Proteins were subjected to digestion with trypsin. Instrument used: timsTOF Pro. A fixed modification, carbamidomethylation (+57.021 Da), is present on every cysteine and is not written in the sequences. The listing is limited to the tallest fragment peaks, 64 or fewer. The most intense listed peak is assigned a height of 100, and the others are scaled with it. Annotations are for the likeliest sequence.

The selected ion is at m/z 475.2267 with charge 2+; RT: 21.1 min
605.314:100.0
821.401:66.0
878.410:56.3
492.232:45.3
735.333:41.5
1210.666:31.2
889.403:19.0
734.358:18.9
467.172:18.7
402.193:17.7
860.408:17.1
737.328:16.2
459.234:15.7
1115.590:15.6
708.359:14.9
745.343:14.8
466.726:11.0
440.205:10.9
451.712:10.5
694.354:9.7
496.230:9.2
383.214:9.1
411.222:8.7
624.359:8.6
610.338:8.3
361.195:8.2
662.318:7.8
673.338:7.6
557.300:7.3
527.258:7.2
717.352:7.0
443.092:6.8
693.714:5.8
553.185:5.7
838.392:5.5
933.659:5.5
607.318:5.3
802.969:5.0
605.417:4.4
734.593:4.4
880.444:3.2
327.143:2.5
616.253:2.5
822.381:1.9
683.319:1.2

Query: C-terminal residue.
Arginine (R)

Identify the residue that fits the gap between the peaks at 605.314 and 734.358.
A gap of 129.044 fits glutamate (E), residue mass 129.043.

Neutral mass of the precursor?
With 1.00728 as the proton mass, (m/z − 1.00728) × 2 = 948.439 Da.

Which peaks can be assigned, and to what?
[(361.195, "y2+"), (402.193, "y6-H2O++"), (440.205, "b5-H2O+"), (492.232, "y3+"), (605.314, "y4+"), (734.358, "y5+"), (821.401, "y6+"), (860.408, "y7-H2O+"), (878.410, "y7+")]

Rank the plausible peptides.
{"AGSELMWR": "secure, 99%"}

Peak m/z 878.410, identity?
The ion observed at m/z 878.410 is y7+. It represents the last 7 residues (GSELMWR), charge 1+.

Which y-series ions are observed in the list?
y2, y3, y4, y5, y6 and y7.

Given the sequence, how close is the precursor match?
Calculation gives m/z 475.2316, hence an error of -10.4 ppm.